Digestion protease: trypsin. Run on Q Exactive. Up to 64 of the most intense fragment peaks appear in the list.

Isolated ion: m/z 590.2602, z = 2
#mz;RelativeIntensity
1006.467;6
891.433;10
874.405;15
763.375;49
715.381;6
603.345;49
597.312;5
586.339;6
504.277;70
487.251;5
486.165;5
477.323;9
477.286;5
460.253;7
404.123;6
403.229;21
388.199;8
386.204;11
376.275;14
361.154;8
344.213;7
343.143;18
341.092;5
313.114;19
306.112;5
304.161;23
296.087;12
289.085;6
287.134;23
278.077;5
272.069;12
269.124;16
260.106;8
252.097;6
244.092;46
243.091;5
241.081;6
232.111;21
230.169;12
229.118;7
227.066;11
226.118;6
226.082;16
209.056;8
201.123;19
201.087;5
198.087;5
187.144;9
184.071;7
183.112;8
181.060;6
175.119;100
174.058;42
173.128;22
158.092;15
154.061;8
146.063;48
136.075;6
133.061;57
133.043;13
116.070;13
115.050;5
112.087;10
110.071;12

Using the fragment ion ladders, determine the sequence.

The precursor is at m/z 590.2602, its charge is 2+, and its neutral mass is 1178.506 Da.

y series, read from the C-terminus, beginning at water plus a proton (19.018):
y1 175.119: +156.101 = R
y2 304.161: +129.042 = E
y3 403.229: +99.068 = V
y4 504.277: +101.048 = T
y5 603.345: +99.068 = V
y6 763.375: +160.030 = C(+57.02)
y7 891.433: +128.058 = Q
y8 1006.467: +115.034 = D
From: last y ion; to: whole peptide (MH+); difference: 173.05 = M with the terminal +42.01

b ladder (N-terminus first), start = proton (1.007):
b1 174.058: +173.051 = M with the terminal +42.01
b2 289.085: +115.027 = D

(+42.01)-MDQC(+57.02)VTVER matches; calculated mass 1178.506 Da.

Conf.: high
Annotated peaks:
ion	m/z
y1	175.119
y2	304.161
y3	403.229
y4	504.277
y5	603.345
y6	763.375
y7	891.433
y8	1006.467
b1	174.058
b2	289.085
y1-17	158.092
y2-17	287.134
y3-17	386.204
y4-17	487.251
y7-17	874.405
a1	146.063
VT-28 internal	173.128
VT-18 internal	183.112
VT internal	201.123
VE internal	229.118
C(+57.02)V-28 internal	232.111
DQ internal	244.092
C(+57.02)V internal	260.106
C(+57.02)VT-18 internal	343.143
C(+57.02)VT internal	361.154
DQC(+57.02) internal	404.123
R-17 immonium	112.087
C(cam) immonium	133.043